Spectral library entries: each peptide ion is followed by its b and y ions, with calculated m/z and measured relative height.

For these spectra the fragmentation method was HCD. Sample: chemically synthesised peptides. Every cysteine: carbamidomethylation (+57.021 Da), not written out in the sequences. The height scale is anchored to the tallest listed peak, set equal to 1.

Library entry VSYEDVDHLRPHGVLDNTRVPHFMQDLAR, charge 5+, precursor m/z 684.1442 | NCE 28
	735.89 : 1.00 y12^2
	768.39 : 0.61 b20^3
	187.11 : 0.57 b2
	733.37 : 0.42 y6
	870.46 : 0.42 y22^3
	175.12 : 0.40 y1
	602.33 : 0.39 y5
	846.43 : 0.38 b22^3
	359.24 : 0.37 y3
	980.17 : 0.37 y25^3
	908.80 : 0.33 y23^3
	528.94 : 0.21 y13^3
	906.96 : 0.21 y15^2
	880.43 : 0.21 y7
	1023.18 : 0.19 y26^3
	824.77 : 0.18 y21^3
	792.91 : 0.17 y13^2
	985.01 : 0.15 y17^2
	474.27 : 0.15 y4
	573.29 : 0.14 b15^3
	850.42 : 0.14 y14^2
	656.32 : 0.12 b11^2
	787.08 : 0.12 y20^3
	1017.49 : 0.12 y8
	735.04 : 0.11 y19^3
	683.33 : 0.11 b18^3
	1102.55 : 0.10 b19^2
	895.45 : 0.10 b23^3
	941.82 : 0.09 y24^3
	916.95 : 0.08 b16^2
	479.21 : 0.06 b4
	607.31 : 0.06 y10^2

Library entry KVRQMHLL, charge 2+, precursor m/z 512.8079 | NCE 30
	132.10 : 1.00 y1
	780.43 : 0.94 b6
	512.33 : 0.67 b4
	893.51 : 0.58 b7
	513.29 : 0.36 y4
	245.19 : 0.25 y2
	399.23 : 0.12 y6^2

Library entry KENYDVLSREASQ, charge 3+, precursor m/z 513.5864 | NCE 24
	696.84 : 1.00 b12^2
	677.32 : 0.79 y6
	653.33 : 0.78 b11^2
	749.35 : 0.71 b6
	650.28 : 0.55 b5
	147.08 : 0.54 y1
	234.11 : 0.30 y2
	790.41 : 0.28 y7
	395.71 : 0.20 y7^2
	617.81 : 0.14 b10^2
	325.64 : 0.11 b5^2
	590.29 : 0.08 y5
	553.29 : 0.07 b9^2
	535.25 : 0.05 b4
	375.18 : 0.05 b6^2
	862.43 : 0.05 b7
	339.16 : 0.04 y6^2
	372.19 : 0.02 b3
	431.72 : 0.02 b7^2
	475.23 : 0.02 b8^2
	641.31 : 0.02 y11^2
	889.47 : 0.02 y8
	445.24 : 0.02 y8^2
	305.15 : 0.01 y3
	258.14 : 0.01 b2
	434.19 : 0.01 y4

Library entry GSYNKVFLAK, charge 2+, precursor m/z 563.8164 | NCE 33
	218.15 : 1.00 y2
	147.11 : 0.93 y1
	819.51 : 0.63 y7
	577.37 : 0.60 y5
	478.30 : 0.60 y4
	705.47 : 0.46 y6
	796.40 : 0.45 b7
	649.33 : 0.40 b6
	491.79 : 0.39 y8^2
	331.23 : 0.31 y3
	535.31 : 0.30 y9^2
	909.48 : 0.25 b8
	410.26 : 0.22 y7^2
	982.57 : 0.19 y8
	145.06 : 0.16 b2
	550.26 : 0.13 b5
	422.17 : 0.11 b4
	980.52 : 0.11 b9
	308.12 : 0.06 b3
	353.24 : 0.02 y6^2

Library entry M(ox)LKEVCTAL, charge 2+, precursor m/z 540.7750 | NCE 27
	878.41 : 1.00 b7
	203.14 : 0.87 y2
	439.71 : 0.78 b7^2
	949.45 : 0.76 b8
	132.10 : 0.72 y1
	777.36 : 0.70 b6
	617.33 : 0.50 b5
	475.23 : 0.46 b8^2
	820.42 : 0.28 y7
	389.19 : 0.27 b6^2
	518.26 : 0.14 b4

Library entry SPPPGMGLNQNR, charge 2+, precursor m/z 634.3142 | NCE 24
	542.27 : 1.00 y10^2
	1083.54 : 0.42 y10
	185.09 : 0.18 b2
	986.48 : 0.15 y9
	590.80 : 0.14 y11^2
	282.14 : 0.05 b3
	493.75 : 0.04 y9^2
	701.37 : 0.02 y6
	889.43 : 0.02 y8
	567.26 : 0.01 b6
	832.41 : 0.01 y7
	531.26 : 0.01 y4
	175.12 : 0.01 y1
	737.37 : 0.01 b8

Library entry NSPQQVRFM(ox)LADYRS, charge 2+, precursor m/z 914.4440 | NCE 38
	425.21 : 1.00 y3
	810.42 : 0.05 b7
	202.08 : 0.04 b2
	262.15 : 0.03 y2
	1403.67 : 0.03 b12
	299.14 : 0.03 b3
	427.19 : 0.03 b4
	724.36 : 0.02 y6
	957.49 : 0.02 b8
	555.25 : 0.02 b5

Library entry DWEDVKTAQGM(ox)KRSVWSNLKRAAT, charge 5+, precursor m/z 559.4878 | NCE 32
	674.36 : 1.00 y18^3
	302.11 : 0.69 b2
	546.34 : 0.48 y5
	120.07 : 0.42 y1
	717.06 : 0.40 y19^3
	640.68 : 0.39 y17^3
	574.31 : 0.19 y15^3
	617.00 : 0.16 y16^3
	330.21 : 0.15 y6^2
	659.42 : 0.14 y6
	418.24 : 0.14 y4
	555.31 : 0.13 y14^3
	860.49 : 0.12 y8
	430.75 : 0.11 y8^2
	773.46 : 0.11 y7
	523.79 : 0.09 y9^2
	387.24 : 0.08 y7^2
	431.16 : 0.07 b3
	788.43 : 0.07 y21^3
	860.97 : 0.07 y15^2
	546.18 : 0.06 b4
	750.08 : 0.06 y20^3
	273.67 : 0.04 y5^2
	191.10 : 0.03 y2